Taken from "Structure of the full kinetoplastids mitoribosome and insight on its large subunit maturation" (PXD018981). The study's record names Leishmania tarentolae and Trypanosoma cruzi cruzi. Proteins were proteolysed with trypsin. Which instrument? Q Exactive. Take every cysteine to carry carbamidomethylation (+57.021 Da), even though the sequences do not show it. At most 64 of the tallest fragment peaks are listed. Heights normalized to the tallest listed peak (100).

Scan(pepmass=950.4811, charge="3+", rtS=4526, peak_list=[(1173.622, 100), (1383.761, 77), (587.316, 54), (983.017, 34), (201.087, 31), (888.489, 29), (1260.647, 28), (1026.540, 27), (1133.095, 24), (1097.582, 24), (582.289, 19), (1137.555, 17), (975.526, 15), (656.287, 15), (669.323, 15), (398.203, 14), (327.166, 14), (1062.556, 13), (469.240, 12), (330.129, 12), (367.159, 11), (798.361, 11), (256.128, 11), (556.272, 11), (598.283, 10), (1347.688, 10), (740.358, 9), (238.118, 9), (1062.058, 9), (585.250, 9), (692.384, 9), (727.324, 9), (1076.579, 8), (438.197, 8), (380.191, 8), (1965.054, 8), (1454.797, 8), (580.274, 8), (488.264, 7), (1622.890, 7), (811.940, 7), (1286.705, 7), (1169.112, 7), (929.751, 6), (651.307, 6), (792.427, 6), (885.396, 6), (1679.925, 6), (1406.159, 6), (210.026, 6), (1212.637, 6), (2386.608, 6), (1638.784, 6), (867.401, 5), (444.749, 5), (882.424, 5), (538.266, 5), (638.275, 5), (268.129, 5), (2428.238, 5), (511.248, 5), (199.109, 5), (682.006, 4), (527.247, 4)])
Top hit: AEEPSAAAASPSTGPAAPIPTSPSTSGGRVK
Certainty: secure
Modified residues: none; Calculated monoisotopic mass: 2848.4203 Da; Mass error: +0.4 ppm; Share of listed intensity explained: 76%; Backbone bonds with an ion: 16 of 30; Measured neutral mass: 2848.421 Da; Order not fixed by the main ion series: A1-E2, P4-A6, P11-T13, P15-A16, P23-K31
Fragment assignments: {"y9": 888.489, "y9 2+": 444.749, "y10": 975.526, "y10 2+": 488.264, "y11": 1076.579, "y12": 1173.622, "y12 2+": 587.316, "y13": 1286.705, "y14": 1383.761, "y14 2+": 692.384, "y15": 1454.797, "y17": 1622.890, "y17 2+": 811.940, "y18": 1679.925, "y21": 1965.054, "y21 2+": 983.017, "y22 2+": 1026.540, "y23 2+": 1062.058, "y24 2+": 1097.582, "y25 2+": 1133.095, "y28 2+": 1260.647, "b2": 201.087, "b3": 330.129, "b6": 585.250, "b7": 656.287, "b8": 727.324, "b9": 798.361, "b10": 885.396, "b7-H2O": 638.275, "int. PT": 199.109, "int. PSA-H2O": 238.118, "int. PSA": 256.128, "int. PSAA": 327.166, "int. PSAAA": 398.203, "int. PSAAAA": 469.240, "int. PSTGPA": 511.248, "y23 2+ iso1": 1062.556}